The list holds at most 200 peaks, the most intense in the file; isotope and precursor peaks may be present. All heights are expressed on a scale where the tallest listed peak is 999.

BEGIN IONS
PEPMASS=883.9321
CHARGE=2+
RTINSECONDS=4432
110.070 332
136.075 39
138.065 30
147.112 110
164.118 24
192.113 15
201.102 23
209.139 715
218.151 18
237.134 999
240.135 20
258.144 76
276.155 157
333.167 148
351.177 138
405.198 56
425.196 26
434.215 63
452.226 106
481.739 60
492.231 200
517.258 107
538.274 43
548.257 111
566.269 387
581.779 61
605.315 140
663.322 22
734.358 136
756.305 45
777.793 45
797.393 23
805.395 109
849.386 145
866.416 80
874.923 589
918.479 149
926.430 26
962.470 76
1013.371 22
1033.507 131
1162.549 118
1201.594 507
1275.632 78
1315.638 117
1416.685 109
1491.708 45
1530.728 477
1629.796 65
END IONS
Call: HVNTNPADLAELSEEK (high)
Chemical formula: C74H119N21O29 | Calculated monoisotopic mass: 1765.8483 Da | Mass error: +0.8 ppm | Intensity explained: 94% | Bond coverage: 15 of 15 | Stretches of unproven order: none
Assigned peaks:
110.070 → immonium H
147.112 → y1
209.139 → a2
237.134 → b2
258.144 → y2-H2O
276.155 → y2
333.167 → b3-H2O
351.177 → b3
405.198 → y3
425.196 → b8++
434.215 → b4-H2O
452.226 → b4
481.739 → b9++
492.231 → y4
517.258 → b10++
538.274 → a5
548.257 → b5-H2O
566.269 → b5
581.779 → b11++
605.315 → y5
663.322 → b6
734.358 → b7
805.395 → y7
849.386 → b8
874.923 → prec-H2O++
918.479 → y8
962.470 → b9
1033.507 → b10
1162.549 → b11
1201.594 → y11
1275.632 → b12
1315.638 → y12
1416.685 → y13
1491.708 → b14
1530.728 → y14
1629.796 → y15

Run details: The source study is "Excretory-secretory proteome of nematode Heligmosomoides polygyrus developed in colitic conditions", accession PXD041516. Organism: Heligmosomoides polygyrus bakeri. For digestion, trypsin was used. Source instrument: LTQ Orbitrap Elite.